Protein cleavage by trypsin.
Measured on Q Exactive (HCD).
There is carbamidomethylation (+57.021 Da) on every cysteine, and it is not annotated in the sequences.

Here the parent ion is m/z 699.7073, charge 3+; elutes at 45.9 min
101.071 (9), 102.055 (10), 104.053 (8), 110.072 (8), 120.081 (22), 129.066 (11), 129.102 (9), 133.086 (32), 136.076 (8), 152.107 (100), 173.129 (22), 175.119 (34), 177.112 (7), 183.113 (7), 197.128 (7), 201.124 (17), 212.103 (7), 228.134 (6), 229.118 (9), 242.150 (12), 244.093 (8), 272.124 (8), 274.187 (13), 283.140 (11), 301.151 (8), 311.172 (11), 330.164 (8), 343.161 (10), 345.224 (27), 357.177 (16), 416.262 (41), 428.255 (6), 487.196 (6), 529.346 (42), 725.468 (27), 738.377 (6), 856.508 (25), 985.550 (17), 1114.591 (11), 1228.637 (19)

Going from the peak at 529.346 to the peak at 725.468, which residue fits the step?
The step is 196.122; lysine (K) with crotonylation has residue mass 196.121 and matches it.

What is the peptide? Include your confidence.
{"GALDVGATAINEEMK[+68.0262]LAAVR": 0.99}

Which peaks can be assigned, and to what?
  529.346 y5
  416.262 y4
  175.119 y1
  345.224 y3
  725.468 y6
  856.508 y7
  1228.637 y10
  201.124 LD-CO internal
  985.550 y8
  357.177 b4
  274.187 y2
  242.150 b3
  1114.591 y9
  129.066 b2
  102.055 E immonium
  343.161 DVGA internal
  229.118 LD internal
  101.071 a2
  104.053 M immonium
  272.124 DVG internal
  244.093 NE internal
  301.151 GATA internal
  228.134 IN internal
  738.377 b9-H2O

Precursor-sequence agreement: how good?
Theory gives m/z 699.7051; the error is then +3.1 ppm.